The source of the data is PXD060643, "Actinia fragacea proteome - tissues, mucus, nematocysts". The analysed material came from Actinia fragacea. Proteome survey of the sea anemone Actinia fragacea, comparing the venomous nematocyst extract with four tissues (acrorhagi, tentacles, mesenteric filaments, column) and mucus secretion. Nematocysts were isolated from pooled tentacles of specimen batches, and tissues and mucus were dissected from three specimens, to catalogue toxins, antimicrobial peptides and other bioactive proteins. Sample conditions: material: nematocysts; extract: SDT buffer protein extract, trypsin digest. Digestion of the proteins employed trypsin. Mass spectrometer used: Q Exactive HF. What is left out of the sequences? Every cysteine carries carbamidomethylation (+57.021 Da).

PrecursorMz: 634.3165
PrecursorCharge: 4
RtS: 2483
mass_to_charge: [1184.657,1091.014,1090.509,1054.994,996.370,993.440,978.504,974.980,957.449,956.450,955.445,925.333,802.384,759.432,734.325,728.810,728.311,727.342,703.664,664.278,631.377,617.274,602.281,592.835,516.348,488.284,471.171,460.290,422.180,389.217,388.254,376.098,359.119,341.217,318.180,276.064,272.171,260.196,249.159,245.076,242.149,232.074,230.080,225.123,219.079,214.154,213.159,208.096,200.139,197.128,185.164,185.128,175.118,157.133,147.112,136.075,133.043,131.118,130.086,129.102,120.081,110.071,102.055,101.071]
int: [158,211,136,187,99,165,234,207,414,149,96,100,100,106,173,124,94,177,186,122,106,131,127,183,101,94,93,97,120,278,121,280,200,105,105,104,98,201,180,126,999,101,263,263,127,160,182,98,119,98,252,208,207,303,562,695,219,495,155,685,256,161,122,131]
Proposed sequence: LQIACDENYKDPTNLQDKLQK [confident, 99%]
Mods: only the fixed ones | Formula: C108H176N30O38S | Cleavages seen: 10 of 20 | Protein match: Spectrin alpha chain, non-erythrocytic 1-like (LOC116308157, A0A6P8J9G7) | Protein positions: 67-87 | Stretches of unproven order: L1-Q2, D6-D11, P12-L15, L19-Q20
Fragment ions: 101.071 = Imm-Q; 102.055 = Imm-E; 129.102 = y1-18; 130.086 = y1-17; 133.043 = Imm-C(cam); 136.075 = Imm-Y; 147.112 = y1; 214.154 = a2; 225.123 = b2-17; 242.149 = b2; 359.119 = internal DEN; 388.254 = y3; 516.348 = y4; 592.835 = y10^2; 631.377 = y5; 703.664 = y17^3; 727.342 = y18^3; 759.432 = y6; 974.980 = y16^2; 1054.994 = y17^2; 1090.509 = y18^2; 1091.014 = y18^2 13C; 1184.657 = y10